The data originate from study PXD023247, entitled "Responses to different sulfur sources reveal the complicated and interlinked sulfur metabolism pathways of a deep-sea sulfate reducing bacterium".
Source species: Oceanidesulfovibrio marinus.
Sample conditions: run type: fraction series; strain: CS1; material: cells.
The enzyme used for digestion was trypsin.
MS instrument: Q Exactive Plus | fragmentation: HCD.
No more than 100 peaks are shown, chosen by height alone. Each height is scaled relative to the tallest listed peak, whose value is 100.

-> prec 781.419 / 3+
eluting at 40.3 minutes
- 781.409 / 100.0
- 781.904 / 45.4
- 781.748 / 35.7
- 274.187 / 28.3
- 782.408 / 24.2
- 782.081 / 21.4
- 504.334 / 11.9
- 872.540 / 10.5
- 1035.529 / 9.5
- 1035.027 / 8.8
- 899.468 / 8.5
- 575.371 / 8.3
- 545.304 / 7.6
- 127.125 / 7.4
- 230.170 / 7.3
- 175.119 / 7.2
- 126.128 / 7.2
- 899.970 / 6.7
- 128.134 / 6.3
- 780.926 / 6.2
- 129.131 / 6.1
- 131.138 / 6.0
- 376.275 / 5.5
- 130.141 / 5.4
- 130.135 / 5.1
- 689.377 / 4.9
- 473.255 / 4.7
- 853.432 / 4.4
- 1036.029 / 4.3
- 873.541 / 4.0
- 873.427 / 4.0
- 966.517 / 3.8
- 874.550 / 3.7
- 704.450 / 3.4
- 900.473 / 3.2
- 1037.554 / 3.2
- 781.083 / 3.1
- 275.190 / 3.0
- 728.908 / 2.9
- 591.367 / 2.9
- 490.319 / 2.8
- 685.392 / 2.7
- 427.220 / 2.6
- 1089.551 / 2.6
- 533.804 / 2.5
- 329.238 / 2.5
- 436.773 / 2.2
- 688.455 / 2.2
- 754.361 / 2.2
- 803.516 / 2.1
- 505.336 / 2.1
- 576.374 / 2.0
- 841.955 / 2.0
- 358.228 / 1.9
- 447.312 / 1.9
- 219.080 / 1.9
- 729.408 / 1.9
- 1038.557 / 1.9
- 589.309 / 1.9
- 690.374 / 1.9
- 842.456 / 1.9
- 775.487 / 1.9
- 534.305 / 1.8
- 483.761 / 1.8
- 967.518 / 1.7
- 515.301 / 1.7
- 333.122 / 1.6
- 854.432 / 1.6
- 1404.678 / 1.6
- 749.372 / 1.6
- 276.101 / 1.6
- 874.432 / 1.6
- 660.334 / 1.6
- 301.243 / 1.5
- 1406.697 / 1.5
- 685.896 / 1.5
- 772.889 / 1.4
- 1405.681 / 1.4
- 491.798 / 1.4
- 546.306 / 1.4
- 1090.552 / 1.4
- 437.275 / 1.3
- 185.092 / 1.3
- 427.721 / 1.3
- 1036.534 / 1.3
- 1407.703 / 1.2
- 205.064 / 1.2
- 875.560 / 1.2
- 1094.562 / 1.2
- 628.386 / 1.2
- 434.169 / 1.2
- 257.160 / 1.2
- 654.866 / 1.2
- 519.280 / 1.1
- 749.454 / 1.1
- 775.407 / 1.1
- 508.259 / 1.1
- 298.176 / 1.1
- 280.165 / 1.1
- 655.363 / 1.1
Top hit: (tmt)-YDM(ox)VVLATGM(ox)QPSLAGAK(tmt), probability 99%
Modified residues: a TMT 6/10/11-plex tag on the N-terminus, oxidation on M3, oxidation on M10 and a TMT 6/10/11-plex tag on K18; Elemental formula: C97[13C]8H174N22[15N]2O31S2; Monoisotopic mass: 2341.2427 Da; Backbone bonds with an ion: 12 of 17; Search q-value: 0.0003; Stretches of unproven order: Y1-D2, M3-V4, T8-Q11
Peak identities: 376.275 = y1; 447.312 = y2; 504.334 = y3; 575.371 = y4; 688.455 = y5; 775.487 = y6; 872.540 = y7; 436.773 = y7 2+; 508.259 = b2; 754.361 = b4; 853.432 = b5; 966.517 = b6; 1037.554 = b7; 491.798 = y8-H2O 2+; 280.165 = PSL-H2O internal; 298.176 = PSL internal; 333.122 = GM(ox)Q internal; 434.169 = TGM(ox)Q internal; 230.170 = cleaved tag; 126.128 = reporter ion; 127.125 = reporter ion; 128.134 = reporter ion; 129.131 = reporter ion; 130.135 = reporter ion; 130.141 = reporter ion; 131.138 = reporter ion; 437.275 = y7 2+ iso1; 505.336 = y3 iso1; 576.374 = y4 iso1; 854.432 = b5 iso1; 873.541 = y7 iso1; 874.550 = y7 iso2; 875.560 = y7 iso3; 967.518 = b6 iso1; 1038.557 = b7 iso1